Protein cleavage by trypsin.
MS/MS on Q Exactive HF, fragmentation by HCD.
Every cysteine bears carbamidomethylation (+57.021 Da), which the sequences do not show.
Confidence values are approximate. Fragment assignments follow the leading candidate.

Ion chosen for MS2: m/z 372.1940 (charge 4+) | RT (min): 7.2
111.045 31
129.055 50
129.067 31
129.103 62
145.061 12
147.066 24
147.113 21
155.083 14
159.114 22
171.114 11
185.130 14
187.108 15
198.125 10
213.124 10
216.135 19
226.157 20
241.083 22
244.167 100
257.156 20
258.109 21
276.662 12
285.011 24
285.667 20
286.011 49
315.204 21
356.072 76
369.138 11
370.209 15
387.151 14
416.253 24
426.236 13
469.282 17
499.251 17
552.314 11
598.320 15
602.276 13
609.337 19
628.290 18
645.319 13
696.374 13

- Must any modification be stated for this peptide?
  Nope.

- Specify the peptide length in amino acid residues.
  It has 15 residues.

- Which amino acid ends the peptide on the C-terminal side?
  Lysine, written K.

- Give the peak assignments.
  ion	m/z
y(2)	244.167
y(1)-H2O	129.103
y(4)	416.253
a(2)	159.114
y(1)	147.113
b(3)	315.204
y(2)-H2O	226.157
y(6)++	285.667
y(5)++	257.156
y(7)-H2O	609.337
b(2)	187.108
QEE internal	387.151
y(8)-H2O	696.374
b(4)-NH3	426.236
y(6)-H2O++	276.662
y(6)-H2O	552.314

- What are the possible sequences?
  * VSKQEEASGGPTAPK (99%)